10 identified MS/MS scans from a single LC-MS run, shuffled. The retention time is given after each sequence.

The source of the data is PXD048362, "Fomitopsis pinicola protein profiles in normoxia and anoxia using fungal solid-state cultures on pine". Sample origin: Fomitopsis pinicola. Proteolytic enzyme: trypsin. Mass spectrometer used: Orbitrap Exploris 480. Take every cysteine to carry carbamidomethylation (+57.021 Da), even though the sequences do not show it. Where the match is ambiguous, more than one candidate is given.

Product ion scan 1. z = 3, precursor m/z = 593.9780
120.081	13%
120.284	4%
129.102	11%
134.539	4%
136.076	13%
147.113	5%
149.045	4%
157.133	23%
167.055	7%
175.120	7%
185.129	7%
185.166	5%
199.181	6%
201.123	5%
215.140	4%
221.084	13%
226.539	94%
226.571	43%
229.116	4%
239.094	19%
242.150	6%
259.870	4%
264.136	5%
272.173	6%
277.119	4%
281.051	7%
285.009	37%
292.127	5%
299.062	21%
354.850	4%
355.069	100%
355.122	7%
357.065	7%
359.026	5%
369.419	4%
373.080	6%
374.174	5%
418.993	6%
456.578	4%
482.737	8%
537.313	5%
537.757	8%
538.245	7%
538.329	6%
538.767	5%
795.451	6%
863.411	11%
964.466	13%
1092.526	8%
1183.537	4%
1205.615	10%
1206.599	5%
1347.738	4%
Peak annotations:
  175.120 y1 +R
  272.173 y2 +P
  863.411 y7
  964.466 y8 +T
  482.737 y8(2+)
  1092.526 y9 +Q
  1205.615 y10 +L
  185.129 b2 +AI
  537.757 y9-H2O(2+)
  157.133 a2
  120.081 F immonium
  136.076 Y immonium
Potential peptides:
#1 AIQYVLQTSGYHFPR (99%)
Elution time: 62.0 minutes

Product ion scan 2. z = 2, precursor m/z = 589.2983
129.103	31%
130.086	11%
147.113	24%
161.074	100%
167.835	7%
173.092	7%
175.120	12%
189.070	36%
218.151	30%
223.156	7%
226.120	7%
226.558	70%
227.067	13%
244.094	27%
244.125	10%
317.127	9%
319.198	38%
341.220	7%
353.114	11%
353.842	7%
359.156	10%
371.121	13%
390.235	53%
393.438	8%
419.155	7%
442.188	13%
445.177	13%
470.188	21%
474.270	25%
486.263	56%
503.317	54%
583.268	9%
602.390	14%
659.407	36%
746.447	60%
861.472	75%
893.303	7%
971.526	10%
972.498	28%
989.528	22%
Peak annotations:
  147.113 y1 +K
  218.151 y2 +A
  319.198 y3 +T
  390.235 y4 +A
  503.317 y5 +L
  602.390 y6 +V
  659.407 y7 +G
  746.447 y8 +S
  861.472 y9 +D
  989.528 y10 +Q
  189.070 b2 +GM
  317.127 b3 +Q
  129.103 y1-H2O
  130.086 y1-NH3
  971.526 y10-H2O
  972.498 y10-NH3
  486.263 y10-H2O(2+)
  161.074 a2
  173.092 internal-AT
  244.094 internal-QD
  341.220 internal-GVLA
  359.156 internal-DSGV
Potential peptides:
#1 GMQDSGVLATAK (99%)
Elution time: 29.9 minutes

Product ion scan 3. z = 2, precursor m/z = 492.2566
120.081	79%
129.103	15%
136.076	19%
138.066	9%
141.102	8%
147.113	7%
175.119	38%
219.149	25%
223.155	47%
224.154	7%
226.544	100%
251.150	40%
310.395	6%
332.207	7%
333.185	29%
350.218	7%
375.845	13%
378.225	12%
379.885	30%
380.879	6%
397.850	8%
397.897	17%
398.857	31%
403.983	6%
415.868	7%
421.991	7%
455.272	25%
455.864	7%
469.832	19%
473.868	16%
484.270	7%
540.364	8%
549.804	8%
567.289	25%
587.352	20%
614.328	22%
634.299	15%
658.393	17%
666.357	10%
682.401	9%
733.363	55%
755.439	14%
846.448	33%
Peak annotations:
  175.119 y1 +R
  333.185 y3 +TG
  634.299 y5 +WD
  733.363 y6 +V
  846.448 y7 +L
  251.150 b2 +HL
  350.218 b3 +V
  332.207 b3-H2O
  223.155 a2
Potential peptides:
#1 HLVWDTGR (99%)
Likely co-fragmented peptide: RLANINQVYTQR [z=3] - b4 455.272, y4 567.289, y5 666.357, b6 682.401
Elution time: 28.1 minutes

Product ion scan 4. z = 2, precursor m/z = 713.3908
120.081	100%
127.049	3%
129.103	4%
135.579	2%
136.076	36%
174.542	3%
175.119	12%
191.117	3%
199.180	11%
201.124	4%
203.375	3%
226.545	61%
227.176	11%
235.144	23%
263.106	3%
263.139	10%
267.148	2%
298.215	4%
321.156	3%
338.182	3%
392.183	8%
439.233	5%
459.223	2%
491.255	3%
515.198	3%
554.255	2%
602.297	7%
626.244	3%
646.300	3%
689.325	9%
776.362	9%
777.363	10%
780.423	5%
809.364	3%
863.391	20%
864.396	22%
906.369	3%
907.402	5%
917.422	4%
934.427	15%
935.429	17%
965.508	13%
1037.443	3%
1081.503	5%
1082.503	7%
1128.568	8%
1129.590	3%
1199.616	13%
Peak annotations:
  175.119 y1 +R
  338.182 y2 +Y
  554.255 y4 +ES
  780.423 y6 +LL
  965.508 y8 +GQ
  1128.568 y9 +Y
  1199.616 y10 +A
  227.176 b2 +IL
  298.215 b3 +A
  321.156 y2-NH3
  199.180 a2
  136.076 Y immonium
Potential peptides:
#1 ILAYGQLLESYR (99%)
Elution time: 75.9 minutes

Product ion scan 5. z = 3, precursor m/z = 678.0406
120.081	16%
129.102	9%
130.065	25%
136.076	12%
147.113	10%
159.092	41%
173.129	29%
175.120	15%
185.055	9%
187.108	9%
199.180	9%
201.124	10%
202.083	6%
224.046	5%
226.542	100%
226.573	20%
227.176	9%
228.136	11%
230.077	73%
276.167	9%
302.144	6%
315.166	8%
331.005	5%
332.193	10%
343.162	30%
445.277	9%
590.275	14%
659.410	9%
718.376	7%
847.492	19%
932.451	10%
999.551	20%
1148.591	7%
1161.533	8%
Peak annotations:
  147.113 y1 +K
  332.193 y3 +GQ
  445.277 y4 +L
  659.410 y6 +TI
  847.492 y8 +ST
  1148.591 y10 +DW
  718.376 y13(2+) +TSV
  227.176 b2 +IL
  999.551 b9
  129.102 y1-H2O
  315.166 y3-NH3
  199.180 a2
  159.092 W immonium
Potential peptides:
#1 ILRDVTSVDWSTTILGQK (99%)
Elution time: 74.9 minutes

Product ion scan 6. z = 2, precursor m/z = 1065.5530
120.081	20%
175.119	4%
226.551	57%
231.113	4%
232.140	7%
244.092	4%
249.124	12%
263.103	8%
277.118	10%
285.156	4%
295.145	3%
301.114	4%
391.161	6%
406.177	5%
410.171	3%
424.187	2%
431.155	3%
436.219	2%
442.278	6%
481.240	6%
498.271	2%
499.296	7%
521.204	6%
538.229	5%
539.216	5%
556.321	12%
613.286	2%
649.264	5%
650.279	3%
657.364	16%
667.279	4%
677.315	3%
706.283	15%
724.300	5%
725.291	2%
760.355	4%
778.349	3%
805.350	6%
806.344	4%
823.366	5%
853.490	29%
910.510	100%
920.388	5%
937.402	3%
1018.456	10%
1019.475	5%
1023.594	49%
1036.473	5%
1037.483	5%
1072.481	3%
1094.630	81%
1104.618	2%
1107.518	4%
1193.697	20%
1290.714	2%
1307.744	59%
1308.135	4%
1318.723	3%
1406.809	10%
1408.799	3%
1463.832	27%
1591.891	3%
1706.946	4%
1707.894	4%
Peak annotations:
  175.119 y1 +R
  232.140 y2 +G
  442.278 y4 +PL
  499.296 y5 +G
  556.321 y6 +G
  657.364 y7 +T
  853.490 y9 +PV
  910.510 y10 +G
  1023.594 y11 +L
  1094.630 y12 +A
  1193.697 y13 +V
  1307.744 y14 +N
  1406.809 y15 +V
  1463.832 y16 +G
  1591.891 y17 +Q
  277.118 b2 +EF
  424.187 b3 +F
  539.216 b4 +D
  667.279 b5 +Q
  724.300 b6 +G
  823.366 b7 +V
  937.402 b8 +N
  1036.473 b9 +V
  1107.518 b10 +A
  1290.714 y14-NH3
  406.177 b3-H2O
  521.204 b4-H2O
  649.264 b5-H2O
  706.283 b6-H2O
  805.350 b7-H2O
  806.344 b7-NH3
  920.388 b8-NH3
  1018.456 b9-H2O
  249.124 a2
  244.092 internal-DQ
  263.103 internal-FD
  285.156 internal-QGV
  295.145 internal-FF
  301.114 internal-DQG
  391.161 internal-FDQ
  410.171 internal-FFD
  538.229 internal-FFDQ
  120.081 F immonium
  1037.483 b9 isotope
Potential peptides:
#1 EFFDQGVNVALGPVTGGPLGR (99%)
Elution time: 92.3 minutes

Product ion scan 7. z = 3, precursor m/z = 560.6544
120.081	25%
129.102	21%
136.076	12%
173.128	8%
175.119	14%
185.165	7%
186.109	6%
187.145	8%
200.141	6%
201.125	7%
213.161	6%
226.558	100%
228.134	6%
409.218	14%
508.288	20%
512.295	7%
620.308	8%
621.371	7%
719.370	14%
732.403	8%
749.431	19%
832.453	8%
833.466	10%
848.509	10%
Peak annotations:
  175.119 y1 +R
  409.218 y3 +YA
  508.288 y4 +V
  621.371 y5 +I
  749.431 y6 +Q
  848.509 y7 +V
  620.308 b5
  719.370 b6 +V
  832.453 b7 +I
  732.403 y6-NH3
  185.165 internal-VI-CO
  200.141 internal-VQ-CO
  213.161 internal-VI
  228.134 internal-VQ
  120.081 F immonium
  136.076 Y immonium
Potential peptides:
#1 FTNKEVIVQIVYAR (99%)
Elution time: 60.0 minutes

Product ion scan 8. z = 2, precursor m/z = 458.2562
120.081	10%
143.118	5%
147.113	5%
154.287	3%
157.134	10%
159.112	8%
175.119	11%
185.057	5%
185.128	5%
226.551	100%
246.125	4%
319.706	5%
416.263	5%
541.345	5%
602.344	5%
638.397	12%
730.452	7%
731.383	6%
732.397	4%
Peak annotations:
  175.119 y1 +R
  416.263 y3 +LQ
  602.344 y4 +W
  731.383 y5 +E
  185.128 b2 +AL
  157.134 a2
Potential peptides:
#1 ALEWLQR (95%)
Elution time: 54.9 minutes

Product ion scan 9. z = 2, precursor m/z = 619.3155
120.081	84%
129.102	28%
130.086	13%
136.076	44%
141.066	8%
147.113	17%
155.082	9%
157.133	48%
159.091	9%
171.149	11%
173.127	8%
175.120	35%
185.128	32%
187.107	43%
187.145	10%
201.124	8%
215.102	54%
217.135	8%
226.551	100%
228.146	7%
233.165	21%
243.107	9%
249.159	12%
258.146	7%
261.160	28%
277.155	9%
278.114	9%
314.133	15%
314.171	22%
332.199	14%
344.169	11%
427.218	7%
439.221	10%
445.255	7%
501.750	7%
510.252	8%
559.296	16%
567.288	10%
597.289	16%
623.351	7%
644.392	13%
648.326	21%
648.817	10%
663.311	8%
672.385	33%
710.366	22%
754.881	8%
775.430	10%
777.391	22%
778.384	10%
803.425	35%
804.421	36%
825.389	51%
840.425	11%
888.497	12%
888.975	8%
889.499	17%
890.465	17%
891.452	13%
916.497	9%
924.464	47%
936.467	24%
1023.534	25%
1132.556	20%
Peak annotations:
  175.120 y1 +R
  597.289 y4 +VCY
  710.366 y5 +I
  825.389 y6 +D
  924.464 y7 +V
  1023.534 y8 +V
  215.102 b2 +DV
  314.171 b3 +V
  510.252 b5-H2O
  187.107 a2
  136.076 Y immonium
Potential peptides:
#1 DVVVDIVCYR (99%)
Likely co-fragmented peptide: ARPAYLMLPTDLAYEK [z=3] - y1 147.113, b2 228.146, y3 439.221, b5 559.296, b6 672.385, b7 803.425, y8 936.467
Elution time: 70.6 minutes

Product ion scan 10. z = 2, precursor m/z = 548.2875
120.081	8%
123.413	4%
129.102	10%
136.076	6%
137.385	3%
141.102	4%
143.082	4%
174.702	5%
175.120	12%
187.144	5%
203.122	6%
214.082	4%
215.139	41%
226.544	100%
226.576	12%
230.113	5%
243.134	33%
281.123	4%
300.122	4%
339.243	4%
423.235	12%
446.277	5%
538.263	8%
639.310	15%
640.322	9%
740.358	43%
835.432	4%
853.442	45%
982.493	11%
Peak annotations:
  175.120 y1 +R
  423.235 y3 +TF
  538.263 y4 +D
  639.310 y5 +T
  740.358 y6 +T
  853.442 y7 +I
  982.493 y8 +E
  243.134 b2 +LE
  835.432 y7-H2O
  215.139 a2
  120.081 F immonium
Potential peptides:
#1 LEITTDTFR (99%)
Elution time: 52.1 minutes